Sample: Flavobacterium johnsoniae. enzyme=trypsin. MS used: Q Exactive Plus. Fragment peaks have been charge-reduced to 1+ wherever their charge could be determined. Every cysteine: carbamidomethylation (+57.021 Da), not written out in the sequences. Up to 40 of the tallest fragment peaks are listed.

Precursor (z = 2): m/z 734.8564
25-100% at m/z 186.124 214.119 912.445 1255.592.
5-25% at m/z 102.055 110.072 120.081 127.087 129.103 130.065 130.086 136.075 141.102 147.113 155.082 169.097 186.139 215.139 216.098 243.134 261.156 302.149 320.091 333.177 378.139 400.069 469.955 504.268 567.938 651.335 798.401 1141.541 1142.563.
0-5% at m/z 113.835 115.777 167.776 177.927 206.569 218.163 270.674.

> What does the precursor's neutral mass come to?
1467.698 Da, the result of (m/z minus 1.00728) times 2.

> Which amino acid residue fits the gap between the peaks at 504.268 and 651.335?
A residue mass of 147.068, that of phenylalanine (F), matches the observed gap of 147.067.

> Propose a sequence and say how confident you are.
  NVNTQNFFDEIK (firm)

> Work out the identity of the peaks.
102.055: imm(E), 120.081: imm(F), 129.103: y1-H2O, 130.086: y1-NH3, 147.113: y1, 186.124: a2, 214.119: b2, 215.139: EI-CO internal, 216.098: NT internal, 243.134: EI internal, 504.268: y4, 651.335: y5, 798.401: y6, 912.445: y7, 1141.541: y9, 1255.592: y10

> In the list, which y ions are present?
y1, y4, y5, y6, y7, y9 and y10.